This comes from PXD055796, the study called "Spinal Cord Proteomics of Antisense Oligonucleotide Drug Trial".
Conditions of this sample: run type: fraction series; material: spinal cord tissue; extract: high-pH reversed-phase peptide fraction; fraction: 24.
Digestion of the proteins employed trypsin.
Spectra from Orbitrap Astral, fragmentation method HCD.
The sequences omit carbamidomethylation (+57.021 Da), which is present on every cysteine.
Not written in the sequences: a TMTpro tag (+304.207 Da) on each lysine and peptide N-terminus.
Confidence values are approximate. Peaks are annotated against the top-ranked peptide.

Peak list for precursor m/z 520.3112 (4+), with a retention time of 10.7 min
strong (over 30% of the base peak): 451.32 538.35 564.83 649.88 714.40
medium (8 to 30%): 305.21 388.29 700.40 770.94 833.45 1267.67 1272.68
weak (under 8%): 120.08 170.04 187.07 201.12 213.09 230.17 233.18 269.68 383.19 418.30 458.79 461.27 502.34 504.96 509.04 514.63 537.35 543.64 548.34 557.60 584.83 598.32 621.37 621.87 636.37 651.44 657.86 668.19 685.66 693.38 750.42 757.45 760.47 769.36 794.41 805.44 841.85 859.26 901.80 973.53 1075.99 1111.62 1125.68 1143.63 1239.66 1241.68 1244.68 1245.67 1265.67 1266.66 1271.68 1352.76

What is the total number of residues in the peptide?
Its length is 13 residues.

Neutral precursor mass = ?
It comes to 2077.216 Da, via (m/z − 1.00728) × 4.

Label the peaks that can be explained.
ion	m/z
y1	451.32
y2	538.35
y2²⁺	269.68
y3	651.44
b1	418.30
b4	760.47
b5²⁺	458.79
b7²⁺	564.83
b8²⁺	621.37
b9²⁺	649.88
b10²⁺	714.40
b11²⁺	770.94
y10-H2O²⁺	700.40
b7-NH3	1111.62
b12-H2O²⁺	805.44
int. LS	201.12
int. PD	213.09
int. PDLG	383.19
whole tag	305.21

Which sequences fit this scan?
LGWVRPDLGELSK (confident)

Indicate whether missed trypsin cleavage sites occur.
Missed sites: 0.

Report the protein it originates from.
NADH dehydrogenase [ubiquinone] 1 alpha subcomplex subunit 8 (NDUFA8, P51970), residues 115 to 127.

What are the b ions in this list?
b1, b4, b5, b7, b8, b9, b10 and b11.

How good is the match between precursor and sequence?
Calc. m/z 520.3118, error -1.2 ppm.